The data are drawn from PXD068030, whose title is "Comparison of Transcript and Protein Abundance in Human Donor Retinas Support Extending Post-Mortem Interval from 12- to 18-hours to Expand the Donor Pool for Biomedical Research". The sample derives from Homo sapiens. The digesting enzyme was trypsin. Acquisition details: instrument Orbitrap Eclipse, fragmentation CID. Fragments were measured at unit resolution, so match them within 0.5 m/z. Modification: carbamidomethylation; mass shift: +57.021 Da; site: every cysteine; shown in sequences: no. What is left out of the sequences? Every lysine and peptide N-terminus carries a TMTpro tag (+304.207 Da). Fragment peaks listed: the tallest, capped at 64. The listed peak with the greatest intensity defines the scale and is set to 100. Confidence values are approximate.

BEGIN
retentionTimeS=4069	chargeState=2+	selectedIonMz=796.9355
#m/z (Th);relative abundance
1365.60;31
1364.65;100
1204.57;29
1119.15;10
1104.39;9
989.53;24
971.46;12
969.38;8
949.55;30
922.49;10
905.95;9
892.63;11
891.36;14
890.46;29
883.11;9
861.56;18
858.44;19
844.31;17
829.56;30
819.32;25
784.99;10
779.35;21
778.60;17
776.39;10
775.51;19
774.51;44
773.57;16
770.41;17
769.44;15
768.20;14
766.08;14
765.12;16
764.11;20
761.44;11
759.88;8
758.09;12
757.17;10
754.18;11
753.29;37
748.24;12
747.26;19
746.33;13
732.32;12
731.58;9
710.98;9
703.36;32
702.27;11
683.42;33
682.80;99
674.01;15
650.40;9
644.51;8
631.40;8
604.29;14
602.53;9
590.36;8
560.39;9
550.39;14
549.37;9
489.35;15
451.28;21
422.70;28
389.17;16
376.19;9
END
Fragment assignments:
y3 +CPL: 389.17
y5 +TN: 604.29
y6 +Q: 732.32
y7 +S: 819.32
y8 +A: 890.46
y10 +TI: 1104.39
b1 +A: 376.19
b2 +I: 489.35
b3 +T: 590.36
b4 +I: 703.36
b5 +A: 774.51
b6 +S: 861.56
b7 +Q: 989.53
b9 +TN: 1204.57
b10 +C: 1364.65
b7-H2O: 971.46
b5 isotope: 775.51
y8 isotope: 891.36
b10 isotope: 1365.60
Rank 1: AITIASQTNCPL
Estimated probability: 0.99
Next best: n/a
Modified residues: only the fixed ones; Calculated monoisotopic mass: 1591.8564 Da; Error: +0.0 ppm; Explained intensity: 38%; Bonds covered: 9 of 11; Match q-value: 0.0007; Protein match: Dihydropyrimidinase-related protein 3 (DPYSL3, Q14195); Position in protein: 239-250; Protein's organism: Homo sapiens; Observed mass: 1591.856 Da; Residues whose order the peaks leave open: T8-N9, P11-L12